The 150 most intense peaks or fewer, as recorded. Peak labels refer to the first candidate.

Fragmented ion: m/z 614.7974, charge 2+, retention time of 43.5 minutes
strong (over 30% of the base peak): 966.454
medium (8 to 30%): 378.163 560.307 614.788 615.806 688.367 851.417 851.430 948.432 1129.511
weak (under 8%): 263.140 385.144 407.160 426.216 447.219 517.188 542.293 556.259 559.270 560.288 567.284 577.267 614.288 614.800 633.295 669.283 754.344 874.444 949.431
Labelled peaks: 447.219: y5 | 560.307: y6 | 688.367: y7 | 851.430: y8 | 426.216: y8++ | 966.454: y9 | 1129.511: y10 | 263.140: b2 | 378.163: b3 | 669.283: b5 | 542.293: y6-H2O | 948.432: y9-H2O | 556.259: y10-H2O++ | 614.800: parent++ | 949.431: y9-H2O iso1
Best hit: VYDYQLGGDAK (0.99)
Modifications: none
Chemical formula: C55H81N13O19
Explained intensity: 72%
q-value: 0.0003

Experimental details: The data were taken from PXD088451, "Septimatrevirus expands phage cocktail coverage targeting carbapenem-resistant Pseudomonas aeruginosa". The proteins had been digested by trypsin. Data were collected on timsTOF HT.